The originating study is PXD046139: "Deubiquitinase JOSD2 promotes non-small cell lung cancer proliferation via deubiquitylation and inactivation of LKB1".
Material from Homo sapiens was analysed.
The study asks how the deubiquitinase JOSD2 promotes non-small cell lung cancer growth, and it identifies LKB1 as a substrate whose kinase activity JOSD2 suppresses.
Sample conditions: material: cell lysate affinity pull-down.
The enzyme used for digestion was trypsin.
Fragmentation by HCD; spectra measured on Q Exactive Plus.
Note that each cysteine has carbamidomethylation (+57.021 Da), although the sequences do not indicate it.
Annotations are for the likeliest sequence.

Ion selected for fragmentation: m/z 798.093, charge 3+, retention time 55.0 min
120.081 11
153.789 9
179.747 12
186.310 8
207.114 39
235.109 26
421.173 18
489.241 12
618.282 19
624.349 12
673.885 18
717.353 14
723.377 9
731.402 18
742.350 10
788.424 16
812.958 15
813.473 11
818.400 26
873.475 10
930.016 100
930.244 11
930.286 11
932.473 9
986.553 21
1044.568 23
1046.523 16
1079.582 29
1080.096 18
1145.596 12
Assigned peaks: y4 = 489.24 | y5 = 618.28 | y6 = 717.35 | y7 = 818.40 | y9 = 1046.52 | y10 = 1145.60 | y14(2+) = 812.96 | y16(2+) = 930.02 | y17(2+) = 986.55 | y19(2+) = 1079.58 | b2 = 235.11 | b4 = 421.17 | b11(2+) = 624.35 | b12(2+) = 673.89 | b13(2+) = 731.40 | a2 = 207.11 | Imm-F = 120.08
Best hit: SFADLPHRPLLVDLTVEEGQR, probability 99%
Calculated mass: 2391.2547 Da
Intensity explained: 72%
Bond coverage: 11 of 20
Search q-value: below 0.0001
Protein: Misshapen-like kinase 1 (MINK1, Q8N4C8)
Location: 1156-1176
Precursor neutral mass: 2391.257 Da